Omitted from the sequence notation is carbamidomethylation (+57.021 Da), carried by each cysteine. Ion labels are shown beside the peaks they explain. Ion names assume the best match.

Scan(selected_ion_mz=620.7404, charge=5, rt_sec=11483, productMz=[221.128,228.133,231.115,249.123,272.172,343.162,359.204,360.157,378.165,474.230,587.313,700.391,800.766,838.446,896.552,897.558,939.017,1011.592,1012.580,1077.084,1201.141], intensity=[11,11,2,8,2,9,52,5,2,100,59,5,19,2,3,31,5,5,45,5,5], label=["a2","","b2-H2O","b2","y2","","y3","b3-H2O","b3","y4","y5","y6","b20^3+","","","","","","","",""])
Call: FTEFWVEKPKPADKHLVIYALLDSPR (0.90)
Calculated mass: 3098.6593 Da | Bond coverage: 7 of 25 | Protein: Glucans biosynthesis protein G (opgG, Q88D03) | Order not shown by the fragments: F1-T2, F4-A20, P25-R26

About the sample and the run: Derived from Pseudomonas putida KT2440. Experimental condition: strain: PaW85 (KT2440 isogenic); material: whole cells; genotype: wild type; medium: M9 glucose + casamino acids; time: mid-log phase. Digestion: trypsin. The data come from LTQ Orbitrap XL.